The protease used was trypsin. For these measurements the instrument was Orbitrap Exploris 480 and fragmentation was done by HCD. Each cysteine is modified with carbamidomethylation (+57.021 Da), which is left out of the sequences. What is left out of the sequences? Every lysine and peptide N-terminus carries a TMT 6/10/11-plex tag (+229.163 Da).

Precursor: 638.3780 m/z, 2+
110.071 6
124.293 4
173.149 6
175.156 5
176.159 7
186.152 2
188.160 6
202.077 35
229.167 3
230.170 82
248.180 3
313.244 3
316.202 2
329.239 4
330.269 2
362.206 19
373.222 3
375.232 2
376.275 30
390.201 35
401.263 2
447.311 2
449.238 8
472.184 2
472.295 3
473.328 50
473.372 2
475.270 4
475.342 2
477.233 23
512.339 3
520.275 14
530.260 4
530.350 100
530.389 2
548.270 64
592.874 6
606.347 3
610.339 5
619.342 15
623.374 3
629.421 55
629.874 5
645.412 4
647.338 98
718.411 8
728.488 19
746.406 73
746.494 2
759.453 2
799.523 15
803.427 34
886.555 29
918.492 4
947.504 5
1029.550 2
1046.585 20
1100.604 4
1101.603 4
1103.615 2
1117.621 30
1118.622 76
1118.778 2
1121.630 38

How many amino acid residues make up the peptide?
A total of 8 residues.

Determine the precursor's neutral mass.
Multiplying (m/z − 1.00728) by 2 gives a neutral mass of 1274.741 Da.

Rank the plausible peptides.
- CSAVVGPK (confidence 0.99)

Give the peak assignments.
230.170 → whole tag
362.206 → a1
376.275 → y1
390.201 → b1
449.238 → a2
473.328 → y2
477.233 → b2
512.339 → y3-H2O
520.275 → a3
530.260 → b3-H2O
530.350 → y3
548.270 → b3
619.342 → a4
629.421 → y4
647.338 → b4
718.411 → a5
728.488 → y5
746.406 → b5
799.523 → y6
803.427 → b6
886.555 → y7

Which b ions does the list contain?
b1, b2, b3, b4, b5 and b6.

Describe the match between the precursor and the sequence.
Theoretical m/z 638.3784; mass error -0.6 ppm.

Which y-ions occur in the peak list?
y1, y2, y3, y4, y5, y6 and y7.